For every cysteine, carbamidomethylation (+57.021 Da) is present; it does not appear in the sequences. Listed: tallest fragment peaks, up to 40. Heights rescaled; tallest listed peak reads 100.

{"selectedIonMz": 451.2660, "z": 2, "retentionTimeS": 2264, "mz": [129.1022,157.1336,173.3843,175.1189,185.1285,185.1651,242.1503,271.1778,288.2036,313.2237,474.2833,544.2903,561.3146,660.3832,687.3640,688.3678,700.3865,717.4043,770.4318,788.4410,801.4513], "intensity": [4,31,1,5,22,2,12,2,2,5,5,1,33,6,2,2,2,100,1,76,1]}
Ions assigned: 175.1189 is y1 +R; 288.2036 is y2 +L; 474.2833 is y3 +W; 561.3146 is y4 +S; 660.3832 is y5 +V; 717.4043 is y6 +G; 788.4410 is y7 +A; 185.1285 is b2 +IA; 242.1503 is b3 +G; 271.1778 is y2-NH3; 544.2903 is y4-NH3; 770.4318 is y7-H2O; 157.1336 is a2
Match: IAGVSWLR, very high, 99%
Mass error: -0.8 ppm; Intensity explained: 94%; Backbone bonds with an ion: 7 of 7; Protein's organism: Ferrimicrobium acidiphilum; Measured neutral mass: 900.517 Da

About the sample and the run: Organism(s): Ferrimicrobium acidiphilum DSM 19497. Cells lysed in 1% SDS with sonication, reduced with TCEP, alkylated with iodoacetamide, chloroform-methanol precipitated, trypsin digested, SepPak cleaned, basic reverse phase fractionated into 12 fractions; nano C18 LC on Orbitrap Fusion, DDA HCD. Recorded for this sample: strain: DSM 19497; material: cells. Proteolytic enzyme: trypsin. Mass spectrometer: Orbitrap Fusion. Fragmentation method: HCD.